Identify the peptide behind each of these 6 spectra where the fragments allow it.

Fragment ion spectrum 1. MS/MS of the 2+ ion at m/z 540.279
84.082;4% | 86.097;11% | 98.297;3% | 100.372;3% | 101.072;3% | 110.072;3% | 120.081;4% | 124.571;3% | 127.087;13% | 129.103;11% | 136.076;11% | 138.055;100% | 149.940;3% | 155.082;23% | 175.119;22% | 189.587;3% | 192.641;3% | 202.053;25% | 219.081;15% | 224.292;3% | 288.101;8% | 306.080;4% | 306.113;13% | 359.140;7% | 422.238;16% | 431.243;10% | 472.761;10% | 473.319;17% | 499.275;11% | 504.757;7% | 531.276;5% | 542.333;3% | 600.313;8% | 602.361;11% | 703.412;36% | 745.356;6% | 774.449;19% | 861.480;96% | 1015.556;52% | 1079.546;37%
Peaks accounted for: 175.119 [y1] | 473.319 [y4] | 602.361 [y5] | 703.412 [y6] | 774.449 [y7] | 861.480 [y8] | 431.243 [y8²⁺] | 504.757 [y9²⁺] | 219.081 [b2] | 306.113 [b3] | 422.238 [y8-H2O²⁺] | 472.761 [y9-CH4SO²⁺] | 155.082 [b2-CH4SO] | 288.101 [b3-H2O] | 359.140 [b4-H2O] | 531.276 [p-H2O²⁺] | 1079.546 [p] | 84.082 [imm(K-NH3)] | 86.097 [imm(L/I)]
Leading candidate: AM(+15.99)SATEGLKR (very high, 99%)

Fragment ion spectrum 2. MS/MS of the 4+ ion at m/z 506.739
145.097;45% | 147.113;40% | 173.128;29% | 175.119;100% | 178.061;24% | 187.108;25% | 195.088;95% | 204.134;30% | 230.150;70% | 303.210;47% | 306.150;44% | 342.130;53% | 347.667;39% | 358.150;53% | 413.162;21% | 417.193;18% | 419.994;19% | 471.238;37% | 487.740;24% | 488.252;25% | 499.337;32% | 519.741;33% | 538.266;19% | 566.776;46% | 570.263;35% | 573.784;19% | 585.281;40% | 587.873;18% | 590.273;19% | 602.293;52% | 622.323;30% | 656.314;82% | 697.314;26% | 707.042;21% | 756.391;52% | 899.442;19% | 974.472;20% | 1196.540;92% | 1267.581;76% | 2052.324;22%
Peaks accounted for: 175.119 [y1] | 303.210 [y2] | 519.741 [y7²⁺] | 570.263 [y8²⁺] | 1196.540 [y9] | 1267.581 [y10] | 195.088 [b2] | 358.150 [b3] | 471.238 [b4] | 585.281 [b5] | 656.314 [b6] | 499.337 [y4-CH4SO] | 974.472 [y7-CH4SO] | 487.740 [y7-CH4SO²⁺] | 538.266 [y8-CH4SO²⁺]
Leading candidate: GHYLNATAGTC(+57.02)E(+57.02)EM(+15.99)IKR (very low, 25%); else GHYLNATAGTC(+57.02)E(+57.02)EM(+15.99)LKR (very low, 25%); else GHYLNATAGTC(+57.02)EE(+57.02)M(+15.99)IKR (very low, 25%)

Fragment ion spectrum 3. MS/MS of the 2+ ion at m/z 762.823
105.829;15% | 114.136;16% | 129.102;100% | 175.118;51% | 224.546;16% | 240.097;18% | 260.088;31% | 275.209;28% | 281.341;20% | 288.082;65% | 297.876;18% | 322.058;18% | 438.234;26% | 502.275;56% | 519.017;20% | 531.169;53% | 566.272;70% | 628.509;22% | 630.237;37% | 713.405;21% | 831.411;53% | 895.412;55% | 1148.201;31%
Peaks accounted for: 175.118 [y1] | 566.272 [y4] | 895.412 [y7] | 288.082 [b2] | 531.169 [b4] | 630.237 [b5] | 502.275 [y4-CH4SO] | 831.411 [y7-CH4SO] | 260.088 [a2]
Leading candidate: DD(+57.02)ENVNSQPFM(+15.99)R (very low, 15%); else D(+57.02)DENVNSQPFM(+15.99)R (very low, 15%); else (+57.02)-DDENVNSQPFM(+15.99)R (very low, 15%)

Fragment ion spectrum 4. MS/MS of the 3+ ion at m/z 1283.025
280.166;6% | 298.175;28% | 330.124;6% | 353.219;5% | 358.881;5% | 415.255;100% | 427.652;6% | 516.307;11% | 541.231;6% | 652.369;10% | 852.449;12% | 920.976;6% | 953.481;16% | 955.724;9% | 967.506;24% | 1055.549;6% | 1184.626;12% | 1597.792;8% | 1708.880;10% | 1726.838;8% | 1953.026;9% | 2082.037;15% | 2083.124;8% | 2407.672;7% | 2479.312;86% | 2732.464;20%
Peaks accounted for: 415.255 [y4] | 516.307 [y5] | 967.506 [b10] | 1597.792 [b18] | 1726.838 [b19] | 1953.026 [b21] | 2082.037 [b22] | 2479.312 [b26] | 2732.464 [b29] | 280.166 [internal TPV-H2O] | 298.175 [internal TPV] | 353.219 [internal PGVV]
Leading candidate: VGVAGVM(+15.99)SHISTGGGASLELLEGKVLPGVVALDEATPVTV with an M+1 precursor (low, 60%)

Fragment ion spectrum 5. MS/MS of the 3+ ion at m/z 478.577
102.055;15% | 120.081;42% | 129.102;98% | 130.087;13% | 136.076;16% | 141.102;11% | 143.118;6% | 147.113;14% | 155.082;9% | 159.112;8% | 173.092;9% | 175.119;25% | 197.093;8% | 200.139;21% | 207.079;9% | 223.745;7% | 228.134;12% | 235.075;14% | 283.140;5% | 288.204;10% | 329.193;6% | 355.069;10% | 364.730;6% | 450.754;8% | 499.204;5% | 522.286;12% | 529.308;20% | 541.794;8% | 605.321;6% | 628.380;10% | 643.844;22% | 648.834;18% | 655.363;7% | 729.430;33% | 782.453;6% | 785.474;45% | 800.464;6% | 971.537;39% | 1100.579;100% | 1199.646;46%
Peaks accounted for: 175.119 [y1] | 364.730 [y6²⁺] | 450.754 [y7²⁺] | 971.537 [y8] | 1100.579 [y9] | 1199.646 [y10] | 643.844 [y11²⁺] | 235.075 [b2] | 207.079 [a2] | 102.055 [imm(E)]
Leading candidate: M(+15.99)SVEAD(+57.02)INGLRR (very low, 30%)

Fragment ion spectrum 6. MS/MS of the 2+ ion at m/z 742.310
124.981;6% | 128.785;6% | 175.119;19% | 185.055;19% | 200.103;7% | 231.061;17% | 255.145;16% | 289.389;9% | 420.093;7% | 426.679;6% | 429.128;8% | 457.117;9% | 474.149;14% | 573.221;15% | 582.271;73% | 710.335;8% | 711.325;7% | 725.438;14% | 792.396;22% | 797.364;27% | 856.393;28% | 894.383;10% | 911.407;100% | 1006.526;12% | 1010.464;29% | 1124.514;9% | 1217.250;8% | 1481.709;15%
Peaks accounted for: 175.119 [y1] | 582.271 [y4] | 710.335 [y5] | 797.364 [y6] | 911.407 [y7] | 1010.464 [y8] | 1124.514 [y9] | 231.061 [b2] | 474.149 [b4] | 573.221 [b5] | 894.383 [y7-NH3] | 457.117 [b4-NH3]
Leading candidate: DDENVNSQP(+15.99)FM(+15.99)R (moderate, 75%)

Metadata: Sampled organism(s): Arabidopsis thaliana. Digestion protease: trypsin. For these measurements the instrument was Q Exactive. The peak lists were processed by MaxQuant, which moves fragments of known charge to their 1+ m/z.